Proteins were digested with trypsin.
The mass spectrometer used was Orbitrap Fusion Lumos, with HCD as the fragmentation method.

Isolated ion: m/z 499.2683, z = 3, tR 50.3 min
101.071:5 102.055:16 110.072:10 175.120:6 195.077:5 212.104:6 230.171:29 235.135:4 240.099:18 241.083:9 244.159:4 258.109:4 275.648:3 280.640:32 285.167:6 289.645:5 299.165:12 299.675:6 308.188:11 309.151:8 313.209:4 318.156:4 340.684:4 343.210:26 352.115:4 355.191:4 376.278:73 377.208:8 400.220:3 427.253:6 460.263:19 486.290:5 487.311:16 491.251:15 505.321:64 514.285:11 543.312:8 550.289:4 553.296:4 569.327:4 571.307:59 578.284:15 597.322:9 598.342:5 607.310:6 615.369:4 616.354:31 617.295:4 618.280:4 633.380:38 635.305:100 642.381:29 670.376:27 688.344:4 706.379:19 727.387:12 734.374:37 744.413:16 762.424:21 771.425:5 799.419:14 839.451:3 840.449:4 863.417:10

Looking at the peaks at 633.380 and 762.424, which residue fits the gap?
Gap: 129.044 | Match: glutamate (E) | Residue mass: 129.043

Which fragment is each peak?
b4: 635.31
y1: 376.28
y2: 505.32
b4-CH4SO: 571.31
y3: 633.38
b5: 734.37
y3-NH3: 616.35
tag ion: 230.17
b5-CH4SO: 670.38
y4: 762.42
a5: 706.38
int(EQ-H2O): 240.10
y4-H2O: 744.41
imm(E): 102.06
y2-H2O: 487.31
b3: 578.28
b2: 491.25
b6-CH4SO: 799.42
y3-H2O^2: 308.19
b3-CH4SO: 514.29
b6: 863.42
b1: 377.21
b2-CH4SO: 427.25
a4: 607.31
imm(Q): 101.07
y3-H2O: 615.37
int(EQ): 258.11
y2-H2O^2: 244.16
b4-H2O: 617.30
a3: 550.29
b4-NH3: 618.28

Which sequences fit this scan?
[TMT6plex]-M[Oxidation]NSGVEQEK[TMT6plex] (very high)